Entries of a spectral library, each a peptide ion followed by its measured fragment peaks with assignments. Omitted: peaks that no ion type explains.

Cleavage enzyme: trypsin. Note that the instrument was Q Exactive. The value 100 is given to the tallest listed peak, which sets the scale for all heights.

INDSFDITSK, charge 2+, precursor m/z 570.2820
120.081	100	immonium F
129.102	60	y1-H2O
130.086	15	y1-NH3
147.112	58	y1
187.143	17	internal-IT-CO
197.128	28	internal-IT-H2O
200.138	12	a2
211.107	13	b2-NH3
215.140	14	internal-IT
228.133	38	b2
230.076	15	internal-ND
234.145	62	y2
235.106	11	internal-SF
335.192	77	y3
343.159	13	b3
350.132	18	internal-DSF
448.275	47	y4
465.161	37	internal-DSFD
563.301	40	y5
710.365	38	y6
797.403	64	y7
912.433	57	y8
1009.447	17	y9-NH3
1026.462	51	y9
Chance of being right: 99%

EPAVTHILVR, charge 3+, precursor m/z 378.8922
110.071	41	immonium H
141.102	4	internal-PA-CO
143.118	56	internal-AV-CO
158.092	5	y1-NH3
169.096	6	internal-PA
171.112	17	internal-AV
175.119	36	y1
185.164	16	internal-LV-CO
199.180	6	internal-IL-CO
201.123	4	internal-VT
209.092	44	b2-H2O
211.119	6	internal-TH-CO
213.159	6	internal-LV
221.102	5	internal-TH-H2O
223.155	9	internal-HI-CO
227.175	5	internal-IL
239.113	42	internal-TH
251.150	7	internal-HI
257.160	8	y2-NH3
274.186	13	y2
319.210	58	y5^2+
335.879	5	y9^3+
338.179	5	internal-VTH
352.197	11	internal-THI
360.729	5	y6-H2O^2+
369.734	42	y6^2+
387.270	52	y3
409.218	4	internal-AVTH
419.269	10	y7^2+
454.786	17	y8^2+
500.354	100	y4
637.412	33	y5
738.460	39	y6
Chance of being right: 99%

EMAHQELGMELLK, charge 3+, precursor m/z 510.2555
101.071	8	immonium Q
102.055	37	a1
104.053	31	immonium M
110.072	44	immonium H
129.102	32	y1-H2O
130.086	27	y1-NH3
147.113	44	y1
161.074	21	internal-GM-CO
181.108	10	internal-AH-CO
189.069	29	internal-GM
209.103	35	internal-AH
215.139	11	internal-EL-CO
233.096	15	a2
242.186	7	y2-H2O
243.080	9	b2-H2O
243.134	15	internal-EL
258.108	7	internal-QE
260.197	34	y2
261.090	14	b2
266.124	10	internal-HQ
318.111	54	internal-GME
337.160	11	internal-AHQ
373.281	21	y3
374.175	9	internal-MEL
395.168	9	internal-HQE
431.195	27	internal-ELGM
451.176	45	b4-H2O
466.202	8	internal-AHQE
468.202	24	internal-MAHQ
484.313	12	y4-H2O
502.323	26	y4
579.233	79	b5-H2O
633.365	16	y5
690.384	86	y6
708.276	100	b6-H2O
726.281	6	b6
803.470	12	y7
878.385	14	b8-H2O
Chance of being right: 99%

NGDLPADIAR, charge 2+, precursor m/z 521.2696
144.077	4	a2
155.044	5	b2-NH3
157.133	32	internal-IA-CO
158.092	4	y1-NH3
172.071	43	b2
175.119	21	y1
185.128	22	internal-IA
269.087	4	b3-H2O
270.071	12	b3-NH3
284.122	4	internal-PAD
287.098	45	b3
321.681	19	y6^2+
359.240	20	y3
474.266	4	y4
545.304	13	y5
642.356	100	y6
755.433	16	y7
870.459	6	y8
Chance of being right: 98%

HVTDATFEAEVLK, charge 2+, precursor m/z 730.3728
102.055	6	immonium E
110.071	74	immonium H
120.081	7	immonium F
129.102	29	y1-H2O
130.086	11	y1-NH3
147.112	18	y1
201.086	4	internal-EA
209.139	100	a2
237.134	74	b2
260.196	19	y2
277.119	2	internal-FE
300.153	2	internal-AEV
330.127	2	internal-EAE
338.182	2	b3
359.263	9	y3
377.683	3	b7-H2O^2+
449.203	2	internal-ATFE
451.208	10	b8^2+
453.205	4	b4
488.306	8	y4
524.244	3	b5
559.344	7	y5
607.281	2	b6-H2O
625.294	3	b6
721.868	4	p-NH3^2+
772.356	8	b7
901.398	9	b8
936.488	3	y8
1101.478	17	b10
1122.559	3	y10
1200.555	9	b11
1223.616	45	y11
Chance of being right: 99%

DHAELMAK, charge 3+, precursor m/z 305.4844
101.108	3	immonium K
102.055	8	immonium E
104.053	39	immonium M
110.071	19	immonium H
129.102	61	y1-H2O
130.086	47	y1-NH3
147.112	64	y1
175.089	14	internal-MA-CO
200.139	9	y2-H2O
201.123	6	y2-NH3
203.084	4	internal-MA
209.102	5	internal-HA
218.149	53	y2
225.098	18	a2
235.082	7	b2-H2O
253.092	100	b2
320.134	3	internal-HAE-H2O
324.129	69	b3
338.144	3	internal-HAE
349.190	27	y3
425.176	9	a4
435.162	6	b4-H2O
453.172	49	b4
462.274	2	y4
548.246	6	b5-H2O
566.255	7	b5
Chance of being right: 99%